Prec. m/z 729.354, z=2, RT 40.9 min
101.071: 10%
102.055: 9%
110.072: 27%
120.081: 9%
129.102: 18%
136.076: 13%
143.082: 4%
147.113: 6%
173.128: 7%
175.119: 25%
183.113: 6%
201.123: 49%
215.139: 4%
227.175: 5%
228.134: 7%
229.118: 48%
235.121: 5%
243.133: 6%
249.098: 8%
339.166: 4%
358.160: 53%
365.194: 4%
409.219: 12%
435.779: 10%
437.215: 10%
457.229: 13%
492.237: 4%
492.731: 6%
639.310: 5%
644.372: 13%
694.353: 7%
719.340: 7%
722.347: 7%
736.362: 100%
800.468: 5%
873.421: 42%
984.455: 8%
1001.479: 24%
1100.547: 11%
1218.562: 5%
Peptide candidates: {"DLEVQHPTESFR": 0.99}
Intensity explained: 82%
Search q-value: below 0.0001
Species: Drosophila melanogaster
Order not fixed by the main ion series: D1-L2, T8-E9, S10-F11
Marked peaks: 101.071: imm(Q); 102.055: imm(E); 110.072: imm(H); 120.081: imm(F); 175.119: y1; 201.123: a2; 215.139: int LE-CO; 228.134: int VQ; 229.118: b2; 243.133: int LE; 358.160: b3; 365.194: int VQH; 409.219: y3; 437.215: y7^2+; 457.229: b4; 492.237: y8-H2O^2+; 492.731: y8-NH3^2+; 639.310: y5; 694.353: a6; 719.340: y6-NH3; 722.347: b6; 736.362: y6; 873.421: y7; 984.455: y8-NH3; 1001.479: y8; 1100.547: y9

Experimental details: The sample comes from Drosophila melanogaster. The digesting enzyme was trypsin. The measurements used Q Exactive as the mass spectrometer and HCD for fragmentation.